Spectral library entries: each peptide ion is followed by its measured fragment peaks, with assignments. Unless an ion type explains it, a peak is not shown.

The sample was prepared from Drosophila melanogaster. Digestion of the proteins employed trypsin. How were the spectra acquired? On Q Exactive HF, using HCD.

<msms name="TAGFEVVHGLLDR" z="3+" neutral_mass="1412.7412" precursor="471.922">
<mz_values>110.072 120.081 145.098 173.093 175.119 177.103 201.124 205.098 229.119 277.120 334.140 355.700 433.209 454.772 510.288 516.320 519.291 573.336 621.337 656.856 710.395 809.465 908.535 1037.580</mz_values>
<intensity_values>17 26 100 35 25 29 12 29 12 8 32 23 16 8 6 6 7 70 20 6 76 51 22 9</intensity_values>
<ann>"imm. H" "imm. F" "a2" "b2" "y1" "internal GF-CO" "internal EV-CO" "internal GF" "internal EV" "internal FE" "internal GFE" "y6 2+" "internal GFEV" "y8 2+" "y9-H2O 2+" "y4" "y9 2+" "y5" "y11 2+" "y12 2+" "y6" "y7" "y8" "y9"</ann>
</msms>
Assignment confidence: very high

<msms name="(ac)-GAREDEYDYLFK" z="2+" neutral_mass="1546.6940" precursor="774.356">
<mz_values>120.082 129.103 130.086 136.076 147.113 276.171 277.155 294.182 407.264 570.328 571.245 700.292 863.360 978.382 1141.448 1226.532 1254.534 1373.613 1401.617</mz_values>
<intensity_values>26 14 9 30 22 6 4 37 8 8 8 14 5 100 62 23 54 12 17</intensity_values>
<ann>"imm. F" "y1-H2O" "y1-NH3" "imm. Y" "y1" "y2-H2O" "y2-NH3" "y2" "y3" "y4" "b5" "b6" "b7" "b8" "b9" "a10" "b10" "a11" "b11"</ann>
</msms>
Assignment confidence: very high